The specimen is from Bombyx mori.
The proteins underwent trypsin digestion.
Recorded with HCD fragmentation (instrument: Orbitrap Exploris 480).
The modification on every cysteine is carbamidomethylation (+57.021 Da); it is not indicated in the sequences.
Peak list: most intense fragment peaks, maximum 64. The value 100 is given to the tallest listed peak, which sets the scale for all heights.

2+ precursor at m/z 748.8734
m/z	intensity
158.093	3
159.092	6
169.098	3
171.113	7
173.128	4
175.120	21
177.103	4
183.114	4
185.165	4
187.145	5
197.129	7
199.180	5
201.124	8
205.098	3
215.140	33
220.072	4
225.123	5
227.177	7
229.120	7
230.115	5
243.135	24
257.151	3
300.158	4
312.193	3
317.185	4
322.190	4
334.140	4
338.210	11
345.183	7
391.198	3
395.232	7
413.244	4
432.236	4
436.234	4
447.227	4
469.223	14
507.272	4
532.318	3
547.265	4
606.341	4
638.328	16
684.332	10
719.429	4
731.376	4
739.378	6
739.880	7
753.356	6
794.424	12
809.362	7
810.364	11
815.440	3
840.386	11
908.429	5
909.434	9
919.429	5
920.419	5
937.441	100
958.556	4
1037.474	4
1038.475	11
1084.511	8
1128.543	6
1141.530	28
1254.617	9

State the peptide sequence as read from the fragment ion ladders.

The neutral mass of the precursor (m/z 748.8734, 2+) is 1495.732 Da.

y series, C-terminal residue first, counted from water plus a proton (19.018):
y1 175.120: +156.102 = R
y3 436.234: +261.114 = a gap consistent with F + N
y5 638.328: +202.094 = a gap consistent with A + M, or T + T
y6 753.356: +115.028 = D
y7 840.386: +87.030 = S
y8 937.441: +97.055 = P
y9 1084.511: +147.070 = F
y10 1141.530: +57.019 = G
y11 1254.617: +113.087 = L/I
Last y -> MH+ (whole peptide): 242.12 = a gap consistent with E + L/I, or K + N

b series from the N-terminal end, starting value H+ (1.007):
b2 243.135: +242.128 = a gap consistent with E + L/I, or K + N
b4 413.244: +170.109 = a gap consistent with A + V, or G + L/I

That gives [242.128]LGFPSD[202.094][261.114]R; these steps do not settle the rest. Mass does not tell L from I, so L stands for either.

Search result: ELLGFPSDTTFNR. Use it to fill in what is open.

242.128 = EL (calculated 242.127)
202.094 = TT (calculated 202.095)
261.114 = FN (calculated 261.111)
The peptide's calculated mass is 1495.731 Da.

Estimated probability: 0.99
Annotated peaks:
y1	175.12
y3	436.23
y5	638.33
y6	753.36
y7	840.39
y8	937.44
y8++	469.22
y9	1084.51
y10	1141.53
y11	1254.62
b2	243.14
b4	413.24
y1-NH3	158.09
y8-H2O	919.43
y8-NH3	920.42
b2-H2O	225.12
b3-H2O	338.21
b4-H2O	395.23
a2	215.14
internal-LG	171.11
internal-GF-CO	177.10
internal-LL-CO	199.18
internal-GF	205.10
internal-LL	227.18